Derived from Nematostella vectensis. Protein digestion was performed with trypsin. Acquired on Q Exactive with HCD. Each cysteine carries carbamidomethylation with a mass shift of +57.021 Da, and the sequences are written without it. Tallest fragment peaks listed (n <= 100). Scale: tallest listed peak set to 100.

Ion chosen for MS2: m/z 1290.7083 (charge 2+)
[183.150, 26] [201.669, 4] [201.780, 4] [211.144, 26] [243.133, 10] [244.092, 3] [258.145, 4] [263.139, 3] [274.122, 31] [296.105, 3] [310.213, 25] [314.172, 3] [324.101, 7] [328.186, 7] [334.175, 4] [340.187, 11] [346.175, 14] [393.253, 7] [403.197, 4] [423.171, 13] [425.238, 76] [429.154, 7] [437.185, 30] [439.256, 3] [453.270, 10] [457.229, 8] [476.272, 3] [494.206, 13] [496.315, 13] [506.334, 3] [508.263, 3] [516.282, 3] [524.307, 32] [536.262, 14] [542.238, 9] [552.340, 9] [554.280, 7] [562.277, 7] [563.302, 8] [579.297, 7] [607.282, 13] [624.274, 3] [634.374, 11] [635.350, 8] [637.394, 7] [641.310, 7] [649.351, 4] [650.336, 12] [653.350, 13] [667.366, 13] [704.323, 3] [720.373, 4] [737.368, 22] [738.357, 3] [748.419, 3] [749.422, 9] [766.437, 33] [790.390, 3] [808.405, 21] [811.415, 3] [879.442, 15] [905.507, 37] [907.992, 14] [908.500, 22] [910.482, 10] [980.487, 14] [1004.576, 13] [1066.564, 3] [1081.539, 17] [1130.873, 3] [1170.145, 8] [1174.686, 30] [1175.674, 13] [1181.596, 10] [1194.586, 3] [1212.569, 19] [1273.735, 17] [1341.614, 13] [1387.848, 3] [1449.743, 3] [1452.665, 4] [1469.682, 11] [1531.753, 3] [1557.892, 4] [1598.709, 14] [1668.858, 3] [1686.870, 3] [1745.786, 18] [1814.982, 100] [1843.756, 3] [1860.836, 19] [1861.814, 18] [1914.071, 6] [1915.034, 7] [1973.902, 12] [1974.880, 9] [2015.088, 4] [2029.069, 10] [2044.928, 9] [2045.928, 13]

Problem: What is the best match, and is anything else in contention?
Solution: IEPIVDVPCGNIVGLVGVDQFLVK (98%)

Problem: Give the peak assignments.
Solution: [(243.133, "b2"), (310.213, "internal PIV"), (314.172, "internal VDV"), (328.186, "internal IVD"), (340.187, "b3"), (425.238, "internal PIVD"), (429.154, "internal PCGN"), (439.256, "internal EPIV"), (453.270, "b4"), (506.334, "y4"), (524.307, "internal PIVDV"), (542.238, "internal PCGNI"), (552.340, "b5"), (641.310, "internal PCGNIV"), (649.351, "b6-H2O"), (667.366, "b6"), (748.419, "b7-H2O"), (749.422, "y6"), (766.437, "b7"), (905.507, "y8"), (907.992, "y17 2+"), (908.500, "y17 2+ M+1"), (1004.576, "y9"), (1174.686, "y11"), (1194.586, "b11"), (1273.735, "y12"), (1557.892, "y15"), (1814.982, "y17"), (1914.071, "y18"), (2029.069, "y19")]